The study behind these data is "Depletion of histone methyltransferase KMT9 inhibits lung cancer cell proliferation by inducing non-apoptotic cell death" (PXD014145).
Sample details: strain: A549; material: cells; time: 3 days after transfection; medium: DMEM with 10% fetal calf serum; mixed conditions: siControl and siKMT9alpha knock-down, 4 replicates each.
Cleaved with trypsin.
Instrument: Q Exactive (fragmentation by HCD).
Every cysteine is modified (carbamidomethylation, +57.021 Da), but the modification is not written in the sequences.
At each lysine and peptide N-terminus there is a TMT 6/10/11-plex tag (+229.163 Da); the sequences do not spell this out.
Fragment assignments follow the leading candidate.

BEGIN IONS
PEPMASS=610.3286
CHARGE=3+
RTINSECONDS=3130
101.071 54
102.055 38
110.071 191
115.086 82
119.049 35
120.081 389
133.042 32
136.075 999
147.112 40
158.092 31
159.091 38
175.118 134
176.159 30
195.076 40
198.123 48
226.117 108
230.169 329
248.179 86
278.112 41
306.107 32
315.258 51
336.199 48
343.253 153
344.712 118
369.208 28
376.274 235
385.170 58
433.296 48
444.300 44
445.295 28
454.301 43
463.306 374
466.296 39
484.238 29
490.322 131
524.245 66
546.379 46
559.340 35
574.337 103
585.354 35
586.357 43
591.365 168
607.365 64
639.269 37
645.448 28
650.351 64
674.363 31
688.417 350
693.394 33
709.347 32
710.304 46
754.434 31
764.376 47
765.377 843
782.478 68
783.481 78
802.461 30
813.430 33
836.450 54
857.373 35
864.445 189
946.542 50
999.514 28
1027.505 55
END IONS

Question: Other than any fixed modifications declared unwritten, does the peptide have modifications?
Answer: No, none to report.

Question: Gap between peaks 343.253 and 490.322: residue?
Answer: Observed difference: 147.069. Matching residue: phenylalanine (F). Residue mass: 147.068.

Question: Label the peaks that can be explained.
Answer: imm. Q = 101.071, imm. F = 120.081, imm. C(cam) = 133.042, imm. Y = 136.075, internal PQ-CO = 198.123, internal PQ = 226.117, tag ion = 230.169, internal YN = 278.112, a1 = 315.258, y4-NH3^2 = 336.199, b1 = 343.253, y4^2 = 344.712, y1 = 376.274, y2-H2O = 445.295, y2 = 463.306, b2 = 490.322, y3-NH3 = 574.337, y3 = 591.365, b3 = 650.351, y4 = 688.417, b4 = 765.377, y5 = 802.461, a5 = 836.450, b5 = 864.445, a6 = 999.514, b6 = 1027.505

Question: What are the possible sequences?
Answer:
  LFCDVYNPQSK, confident, 99%

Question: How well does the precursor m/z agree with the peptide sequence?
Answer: By calculation the m/z is 610.3271, which means an error of +2.4 ppm.

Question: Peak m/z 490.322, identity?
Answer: The ion observed at m/z 490.322 is b2. It represents the first 2 residues (LF), charge 1+.

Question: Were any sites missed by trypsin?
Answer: Missed sites: 0.

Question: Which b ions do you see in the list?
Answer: b1, b2, b3, b4, b5 and b6.